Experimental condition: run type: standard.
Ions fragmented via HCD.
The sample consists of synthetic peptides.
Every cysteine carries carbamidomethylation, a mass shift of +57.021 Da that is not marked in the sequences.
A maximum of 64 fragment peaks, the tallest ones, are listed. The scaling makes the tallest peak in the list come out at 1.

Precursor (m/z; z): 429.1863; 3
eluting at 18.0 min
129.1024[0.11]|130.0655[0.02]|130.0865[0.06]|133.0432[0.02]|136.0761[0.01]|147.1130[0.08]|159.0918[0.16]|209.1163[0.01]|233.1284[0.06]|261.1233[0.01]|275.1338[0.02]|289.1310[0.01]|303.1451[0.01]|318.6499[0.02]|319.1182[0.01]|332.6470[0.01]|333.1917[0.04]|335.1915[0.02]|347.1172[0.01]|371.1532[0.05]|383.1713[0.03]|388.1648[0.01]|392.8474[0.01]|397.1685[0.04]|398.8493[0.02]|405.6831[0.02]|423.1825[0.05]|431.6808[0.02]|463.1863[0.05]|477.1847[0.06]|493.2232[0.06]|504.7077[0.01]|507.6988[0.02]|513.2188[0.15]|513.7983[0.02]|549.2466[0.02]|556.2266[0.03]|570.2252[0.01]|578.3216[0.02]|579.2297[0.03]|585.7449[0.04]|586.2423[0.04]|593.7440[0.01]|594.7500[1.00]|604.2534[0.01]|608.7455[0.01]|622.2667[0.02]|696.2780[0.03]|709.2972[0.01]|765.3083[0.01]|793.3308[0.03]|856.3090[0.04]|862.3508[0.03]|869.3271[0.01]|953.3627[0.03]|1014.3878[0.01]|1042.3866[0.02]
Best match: PYRCSECWK (99%)
Modified residues: only the fixed ones
Elemental formula: C55H80N16O16S2
Calculated monoisotopic mass: 1284.5380 Da
Precursor error: -0.7 ppm
Explained intensity: 78%
Observed mass: 1284.537 Da
Peak annotations:
147.11 → y1
333.19 → y2
493.22 → y3
622.27 → y4
709.30 → y5
869.33 → y6
513.22 → y7^2
594.75 → y8^2
261.12 → b2
209.12 → b3^2
289.13 → b4^2
332.65 → b5^2
793.33 → b6
397.17 → b6^2
953.36 → b7
477.18 → b7^2
570.23 → b8^2
129.10 → y1-18
130.09 → y1-17
604.25 → y4-18
504.71 → y7-17^2
585.74 → y8-18^2
586.24 → y8-17^2
388.16 → b6-18^2
233.13 → a2
423.18 → prec-18^3
347.12 → CW internal
133.04 → imm. C(cam)
136.08 → imm. Y
159.09 → imm. W